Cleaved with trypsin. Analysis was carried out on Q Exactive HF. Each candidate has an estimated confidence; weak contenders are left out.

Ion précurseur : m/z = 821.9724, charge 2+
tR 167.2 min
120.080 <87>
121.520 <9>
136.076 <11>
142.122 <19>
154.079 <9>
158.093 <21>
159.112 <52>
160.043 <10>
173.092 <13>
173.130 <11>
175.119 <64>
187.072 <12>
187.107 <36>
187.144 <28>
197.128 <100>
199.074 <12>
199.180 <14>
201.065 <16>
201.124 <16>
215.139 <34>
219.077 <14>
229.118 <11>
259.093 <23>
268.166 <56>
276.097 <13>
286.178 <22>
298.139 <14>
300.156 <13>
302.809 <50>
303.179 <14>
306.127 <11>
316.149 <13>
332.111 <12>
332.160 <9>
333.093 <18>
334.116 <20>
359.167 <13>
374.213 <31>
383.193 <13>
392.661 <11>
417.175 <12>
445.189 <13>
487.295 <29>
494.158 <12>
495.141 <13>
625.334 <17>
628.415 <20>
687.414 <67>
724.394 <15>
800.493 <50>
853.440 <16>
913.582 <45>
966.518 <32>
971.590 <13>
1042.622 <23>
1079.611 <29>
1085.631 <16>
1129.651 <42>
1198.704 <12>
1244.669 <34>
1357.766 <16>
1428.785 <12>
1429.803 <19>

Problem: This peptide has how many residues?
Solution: It contains 15 residues.

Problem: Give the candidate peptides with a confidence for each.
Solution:
#1 ITALDSELLSLLAQR - confident, 99%

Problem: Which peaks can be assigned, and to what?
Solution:
| m/z | ion |
|---|---|
| 158.093 | y1-NH3 |
| 173.092 | int. TA |
| 173.130 | int. LS-CO |
| 175.119 | y1 |
| 187.144 | a2 |
| 197.128 | b2-H2O |
| 201.124 | int. LS |
| 215.139 | b2 |
| 229.118 | int. LD |
| 268.166 | b3-H2O |
| 286.178 | b3 |
| 300.156 | int. ALD |
| 303.179 | y2 |
| 332.111 | int. DSE |
| 374.213 | y3 |
| 487.295 | y4 |
| 687.414 | y6 |
| 800.493 | y7 |
| 913.582 | y8 |
| 1042.622 | y9 |
| 1129.651 | y10 |
| 1244.669 | y11 |
| 1357.766 | y12 |
| 1428.785 | y13 |
Probable second peptide in the scan: SVEELNTELLNLLR (2+, m/z 821.95): b2 187.107, b3 316.149, b4 445.189, y5 628.415, y8 971.590, y9 1085.631, y10 1198.704